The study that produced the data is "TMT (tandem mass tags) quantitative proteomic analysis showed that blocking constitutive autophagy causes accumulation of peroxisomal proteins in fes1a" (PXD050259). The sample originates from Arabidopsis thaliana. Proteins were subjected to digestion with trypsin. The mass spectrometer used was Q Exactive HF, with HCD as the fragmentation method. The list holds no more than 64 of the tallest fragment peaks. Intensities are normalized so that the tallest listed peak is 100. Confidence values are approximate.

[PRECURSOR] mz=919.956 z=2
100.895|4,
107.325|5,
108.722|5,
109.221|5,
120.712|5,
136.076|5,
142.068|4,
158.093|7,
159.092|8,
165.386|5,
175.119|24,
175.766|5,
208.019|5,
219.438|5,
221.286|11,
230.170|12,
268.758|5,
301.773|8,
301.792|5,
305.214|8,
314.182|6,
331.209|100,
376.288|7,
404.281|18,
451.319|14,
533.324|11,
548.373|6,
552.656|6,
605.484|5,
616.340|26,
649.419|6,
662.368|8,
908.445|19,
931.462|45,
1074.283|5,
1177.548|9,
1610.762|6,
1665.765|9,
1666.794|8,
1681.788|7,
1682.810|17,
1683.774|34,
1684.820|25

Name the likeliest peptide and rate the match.
(+304.21)-VEEMDWEGIDGVR
Estimated confidence: 90%
Other candidates: none

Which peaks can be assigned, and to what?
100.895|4 [none],
107.325|5 [none],
108.722|5 [none],
109.221|5 [none],
120.712|5 [none],
136.076|5 [none],
142.068|4 [none],
158.093|7 [y1-17],
159.092|8 [Imm-W],
165.386|5 [none],
175.119|24 [y1],
175.766|5 [none],
208.019|5 [none],
219.438|5 [none],
221.286|11 [none],
230.170|12 [none],
268.758|5 [none],
301.773|8 [none],
301.792|5 [none],
305.214|8 [tag ion],
314.182|6 [y3-17],
331.209|100 [y3],
376.288|7 [a1],
404.281|18 [b1],
451.319|14 [none],
533.324|11 [b2],
548.373|6 [none],
552.656|6 [none],
605.484|5 [none],
616.340|26 [y6],
649.419|6 [none],
662.368|8 [b3],
908.445|19 [none],
931.462|45 [y8],
1074.283|5 [none],
1177.548|9 [none],
1610.762|6 [none],
1665.765|9 [none],
1666.794|8 [none],
1681.788|7 [none],
1682.810|17 [none],
1683.774|34 [none],
1684.820|25 [none]

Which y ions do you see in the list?
y1, y3, y6 and y8.

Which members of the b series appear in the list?
b1, b2 and b3.